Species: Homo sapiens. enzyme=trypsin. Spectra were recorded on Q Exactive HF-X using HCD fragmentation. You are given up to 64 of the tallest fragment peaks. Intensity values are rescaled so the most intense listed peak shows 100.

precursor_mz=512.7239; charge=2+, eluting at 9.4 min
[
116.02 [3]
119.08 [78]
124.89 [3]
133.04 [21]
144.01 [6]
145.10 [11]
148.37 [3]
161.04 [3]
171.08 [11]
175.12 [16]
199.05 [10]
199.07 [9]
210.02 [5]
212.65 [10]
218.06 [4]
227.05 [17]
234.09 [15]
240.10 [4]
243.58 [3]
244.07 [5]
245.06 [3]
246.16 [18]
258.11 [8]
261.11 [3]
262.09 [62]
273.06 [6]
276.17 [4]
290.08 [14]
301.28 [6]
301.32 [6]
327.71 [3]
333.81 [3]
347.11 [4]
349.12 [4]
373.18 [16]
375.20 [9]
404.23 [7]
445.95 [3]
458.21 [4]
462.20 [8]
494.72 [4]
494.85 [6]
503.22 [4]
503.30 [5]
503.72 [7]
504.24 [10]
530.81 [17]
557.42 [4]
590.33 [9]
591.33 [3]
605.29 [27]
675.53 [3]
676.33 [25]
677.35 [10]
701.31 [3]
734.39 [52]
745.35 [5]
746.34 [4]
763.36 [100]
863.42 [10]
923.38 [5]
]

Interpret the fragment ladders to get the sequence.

The 2+ precursor at m/z 512.7239 corresponds to a neutral mass of 1023.433 Da.

y-ion series, C-terminus onward, starting at 19.018 (water plus a proton):
y1 175.12: +156.10 = R
y2 246.16: +71.04 = A
y3 375.20: +129.04 = E
y4 504.24: +129.04 = E
y5 605.29: +101.05 = T
y6 676.33: +71.04 = A
y7 763.36: +87.03 = S
MH+ - last y ion: 261.08 = a gap consistent with C(+57.02) + T, or M(+15.99) + N

From a start of one proton (1.007), the b ions read from the N-terminal end:
b2 262.09: +261.08 = a gap consistent with C(+57.02) + T, or M(+15.99) + N
b3 349.12: +87.03 = S

Together the steps give {261.08}SATEEAR, with each open stretch written as its mass.

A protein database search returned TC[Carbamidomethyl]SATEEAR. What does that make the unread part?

The gap of 261.08 is TC[Carbamidomethyl], calculated 261.078.
Its calculated mass is 1023.429 Da, and the precursor gives 1023.433.

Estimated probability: 0.99
Fragment annotation: 133.04 [imm. C(cam)] | 175.12 [y1+] | 234.09 [a2+] | 244.07 [b2-H2O+] | 246.16 [y2+] | 262.09 [b2+] | 349.12 [b3+] | 373.18 [y7-H2O++] | 375.20 [y3+] | 462.20 [y8++] | 503.72 [precursor-H2O++] | 504.24 [y4+] | 605.29 [y5+] | 676.33 [y6+] | 745.35 [y7-H2O+] | 746.34 [y7-NH3+] | 763.36 [y7+]
Likely interfering peptide: C[Carbamidomethyl]EGSSVQTR (2+, m/z 512.23): 276.17 [y2+] | 290.08 [b2+] | 347.11 [b3+] | 404.23 [y3+] | 503.30 [y4+] | 590.33 [y5+] | 734.39 [y7+] | 863.42 [y8+]